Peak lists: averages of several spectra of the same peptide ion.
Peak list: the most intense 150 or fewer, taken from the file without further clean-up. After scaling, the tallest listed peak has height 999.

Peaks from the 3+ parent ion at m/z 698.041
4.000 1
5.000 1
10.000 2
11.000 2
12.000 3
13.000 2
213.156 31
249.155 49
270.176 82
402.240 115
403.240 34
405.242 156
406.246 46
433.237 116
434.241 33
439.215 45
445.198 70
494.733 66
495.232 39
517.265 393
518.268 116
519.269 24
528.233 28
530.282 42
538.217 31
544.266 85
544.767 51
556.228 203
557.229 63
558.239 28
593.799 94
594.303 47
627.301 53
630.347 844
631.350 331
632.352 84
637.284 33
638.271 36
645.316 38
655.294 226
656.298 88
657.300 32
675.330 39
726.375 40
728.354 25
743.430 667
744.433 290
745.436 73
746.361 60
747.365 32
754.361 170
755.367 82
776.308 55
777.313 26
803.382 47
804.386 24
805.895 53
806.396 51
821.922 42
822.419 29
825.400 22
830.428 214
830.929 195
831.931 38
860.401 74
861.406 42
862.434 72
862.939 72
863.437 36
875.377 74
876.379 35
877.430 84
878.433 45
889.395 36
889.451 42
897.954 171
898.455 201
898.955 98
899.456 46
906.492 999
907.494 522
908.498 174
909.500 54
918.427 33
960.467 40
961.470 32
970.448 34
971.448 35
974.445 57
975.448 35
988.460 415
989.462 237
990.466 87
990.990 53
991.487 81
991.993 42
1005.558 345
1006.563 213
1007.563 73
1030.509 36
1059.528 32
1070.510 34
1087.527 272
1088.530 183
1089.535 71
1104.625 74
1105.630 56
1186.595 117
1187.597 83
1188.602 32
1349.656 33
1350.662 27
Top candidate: VLGYPDTGGQVVYILDQVR (0.99)
Calculated mass: 2091.1001 Da; Share of listed intensity explained: 74%; Order taken from the database: V1-L2, P5-D6, Q17-R19
Peak labels:
- b2, 213.16
- b3, 270.18
- y3, 402.24
- y3 isotope, 403.24
- a4, 405.24
- a4 isotope, 406.25
- b4, 433.24
- b4 isotope, 434.24
- y4, 517.27
- y4 isotope, 518.27
- y4 2nd isotope, 519.27
- internal-PDTGGQ, 556.23
- internal-PDTGGQ isotope, 557.23
- internal-PDTGGQ 2nd isotope, 558.24
- b6-H2O, 627.30
- y5, 630.35
- y5 isotope, 631.35
- y5 2nd isotope, 632.35
- b6, 645.32
- b7-H2O, 728.35
- y6, 743.43
- y6 isotope, 744.43
- y6 2nd isotope, 745.44
- b7, 746.36
- b7 isotope, 747.37
- b8, 803.38
- b8 isotope, 804.39
- y15++, 830.43
- y15++ isotope, 830.93
- b9, 860.40
- b9 isotope, 861.41
- y7, 906.49
- y7 isotope, 907.49
- y7 2nd isotope, 908.50
- y7 3rd isotope, 909.50
- a10, 960.47
- a10 isotope, 961.47
- b10-H2O, 970.45
- b10-H2O isotope, 971.45
- b10, 988.46
- b10 isotope, 989.46
- b10 2nd isotope, 990.47
- y8, 1005.56
- y8 isotope, 1006.56
- y8 2nd isotope, 1007.56
- a11, 1059.53
- b11, 1087.53
- b11 isotope, 1088.53
- b11 2nd isotope, 1089.54
- y9, 1104.63
- y9 isotope, 1105.63
- b12, 1186.60
- b12 isotope, 1187.60
- b12 2nd isotope, 1188.60
- b13, 1349.66
- b13 isotope, 1350.66

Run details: Species sampled: Zea mays. Fragmented by CID.